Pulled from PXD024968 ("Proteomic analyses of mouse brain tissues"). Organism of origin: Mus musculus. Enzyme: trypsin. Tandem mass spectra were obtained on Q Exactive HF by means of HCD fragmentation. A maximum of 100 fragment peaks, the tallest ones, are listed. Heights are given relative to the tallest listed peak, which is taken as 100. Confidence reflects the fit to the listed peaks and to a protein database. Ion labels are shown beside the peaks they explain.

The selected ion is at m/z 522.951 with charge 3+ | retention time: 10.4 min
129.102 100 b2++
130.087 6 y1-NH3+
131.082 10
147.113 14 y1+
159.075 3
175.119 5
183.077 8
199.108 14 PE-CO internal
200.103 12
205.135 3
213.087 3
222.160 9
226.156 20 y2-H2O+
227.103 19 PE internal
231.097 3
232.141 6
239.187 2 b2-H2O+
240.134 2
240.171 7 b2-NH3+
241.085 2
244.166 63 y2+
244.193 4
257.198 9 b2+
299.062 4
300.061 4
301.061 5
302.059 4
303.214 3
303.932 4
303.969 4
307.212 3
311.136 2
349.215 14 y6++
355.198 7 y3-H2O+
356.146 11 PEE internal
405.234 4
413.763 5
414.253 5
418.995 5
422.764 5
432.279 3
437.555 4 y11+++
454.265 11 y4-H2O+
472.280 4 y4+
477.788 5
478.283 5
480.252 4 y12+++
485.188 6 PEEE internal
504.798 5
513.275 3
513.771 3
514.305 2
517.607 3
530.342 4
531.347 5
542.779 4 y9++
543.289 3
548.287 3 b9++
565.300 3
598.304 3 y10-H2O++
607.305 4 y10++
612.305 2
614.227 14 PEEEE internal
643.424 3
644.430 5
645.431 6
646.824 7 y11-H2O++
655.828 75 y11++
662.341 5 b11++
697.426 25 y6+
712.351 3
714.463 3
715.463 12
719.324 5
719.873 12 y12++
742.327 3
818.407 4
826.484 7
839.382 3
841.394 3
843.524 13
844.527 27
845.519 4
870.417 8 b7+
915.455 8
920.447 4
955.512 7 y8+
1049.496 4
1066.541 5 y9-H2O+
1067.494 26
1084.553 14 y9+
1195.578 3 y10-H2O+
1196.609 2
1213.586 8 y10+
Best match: KKPEEEEPKVEPK (confident)
Modifications: none | Formula: C69H115N17O24 | Backbone bonds with an ion: 9 of 12 | Organism: Mus musculus